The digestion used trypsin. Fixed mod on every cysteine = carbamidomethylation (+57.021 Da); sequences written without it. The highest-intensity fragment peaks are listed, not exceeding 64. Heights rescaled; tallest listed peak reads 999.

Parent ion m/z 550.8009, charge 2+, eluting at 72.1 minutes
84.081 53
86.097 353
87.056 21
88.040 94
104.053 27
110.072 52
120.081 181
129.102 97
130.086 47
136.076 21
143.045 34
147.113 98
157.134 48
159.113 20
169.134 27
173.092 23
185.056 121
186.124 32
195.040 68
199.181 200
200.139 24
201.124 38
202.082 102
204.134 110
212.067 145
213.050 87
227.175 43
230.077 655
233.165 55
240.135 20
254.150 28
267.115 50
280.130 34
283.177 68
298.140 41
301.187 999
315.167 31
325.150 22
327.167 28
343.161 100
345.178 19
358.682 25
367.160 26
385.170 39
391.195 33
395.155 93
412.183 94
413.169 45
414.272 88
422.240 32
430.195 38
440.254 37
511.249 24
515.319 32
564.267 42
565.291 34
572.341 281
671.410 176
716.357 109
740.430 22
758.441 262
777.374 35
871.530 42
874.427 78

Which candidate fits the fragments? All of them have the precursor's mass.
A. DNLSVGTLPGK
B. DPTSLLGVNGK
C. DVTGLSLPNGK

Choose A, DNLSVGTLPGK.

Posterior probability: 0.99
Identified fragments: 84.08 is imm(K-NH3) | 86.10 is imm(L/I) | 87.06 is imm(N) | 88.04 is a1 | 129.10 is y1-H2O | 130.09 is y1-NH3 | 147.11 is y1 | 186.12 is y2-H2O | 201.12 is internal LS | 202.08 is a2 | 204.13 is y2 | 212.07 is b2-H2O | 213.05 is b2-NH3 | 230.08 is b2 | 283.18 is y3-H2O | 301.19 is y3 | 315.17 is a3 | 325.15 is b3-H2O | 343.16 is b3 | 345.18 is internal SVGT | 412.18 is b4-H2O | 413.17 is b4-NH3 | 414.27 is y4 | 430.20 is b4 | 511.25 is b5-H2O | 515.32 is y5 | 572.34 is y6 | 671.41 is y7 | 740.43 is y8-H2O | 758.44 is y8 | 871.53 is y9